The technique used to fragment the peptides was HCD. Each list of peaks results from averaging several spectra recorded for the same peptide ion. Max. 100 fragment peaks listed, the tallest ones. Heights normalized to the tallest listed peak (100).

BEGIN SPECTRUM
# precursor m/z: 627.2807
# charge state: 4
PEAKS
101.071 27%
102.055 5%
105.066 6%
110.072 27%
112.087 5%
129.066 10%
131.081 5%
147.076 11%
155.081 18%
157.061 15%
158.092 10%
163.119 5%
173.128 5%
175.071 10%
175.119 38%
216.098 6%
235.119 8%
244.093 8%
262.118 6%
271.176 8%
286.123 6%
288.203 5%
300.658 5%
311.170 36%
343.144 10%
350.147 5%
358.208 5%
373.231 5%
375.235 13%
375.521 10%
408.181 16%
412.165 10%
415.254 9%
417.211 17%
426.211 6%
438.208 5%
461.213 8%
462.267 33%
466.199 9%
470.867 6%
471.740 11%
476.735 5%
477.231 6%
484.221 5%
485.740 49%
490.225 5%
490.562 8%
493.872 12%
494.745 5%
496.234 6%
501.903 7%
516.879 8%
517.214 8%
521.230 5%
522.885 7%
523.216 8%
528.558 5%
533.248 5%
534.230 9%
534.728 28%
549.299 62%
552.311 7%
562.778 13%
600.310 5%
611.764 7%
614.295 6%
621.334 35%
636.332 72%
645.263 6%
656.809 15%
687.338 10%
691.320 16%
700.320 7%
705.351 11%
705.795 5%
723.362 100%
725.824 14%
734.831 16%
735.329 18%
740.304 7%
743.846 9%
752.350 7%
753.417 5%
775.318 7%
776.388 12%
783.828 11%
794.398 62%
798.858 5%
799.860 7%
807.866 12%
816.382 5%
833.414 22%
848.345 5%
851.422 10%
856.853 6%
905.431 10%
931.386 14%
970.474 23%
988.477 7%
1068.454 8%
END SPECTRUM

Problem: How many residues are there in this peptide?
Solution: 22 residues long.

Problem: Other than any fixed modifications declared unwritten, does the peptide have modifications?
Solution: Yes. What should be reported: an iTRAQ 4-plex tag on the N-terminus and phosphorylation on S4.

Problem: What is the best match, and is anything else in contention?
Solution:
1) [iTRAQ4plex]-NRHS[Phospho]PDHPGMGSSQASSSSSLR - 99%

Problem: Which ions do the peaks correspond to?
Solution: 723.362 y7; 636.332 y6; 794.398 y8; 549.299 y5; 485.740 b7-H3PO4(2+); 175.119 y1; 311.170 b4-H3PO4(2+); 621.334 b4-H3PO4; 462.267 y4; 534.728 b7(2+); 110.072 immonium H; 101.071 immonium Q; 970.474 b7-H3PO4; 833.414 b6-H3PO4; 155.081 int PG; 417.211 b6-H3PO4(2+); 408.181 b9(3+); 656.809 b11-H3PO4(2+); 157.061 int SS-H2O; 931.386 b6; 562.778 b9-H3PO4(2+); 375.235 y3; 807.866 b14-H3PO4(2+); 776.388 y8-H2O; 783.828 b13-H2O(2+); 147.076 int SS-CO; 705.351 y7-H2O; 175.071 int SS; 905.431 y9-NH3; 343.144 int PGMG; 158.092 y1-NH3; 415.254 b2; 743.846 b13-H3PO4(2+); 466.199 b6(2+); 517.214 int PGMGSS; 1068.454 b7; 271.176 y2-NH3; 235.119 int HP; 740.304 b20(3+); 611.764 b9(2+); 552.311 b3; 700.320 b12-H3PO4(2+); 470.867 b11(3+); 856.853 b14(2+); 286.123 int PGM; 216.098 int SQ; 848.345 b14-NH3(2+); 705.795 b11(2+); 112.087 immonium R-NH3; 350.147 int PDH; 288.203 y2; 358.208 y3-NH3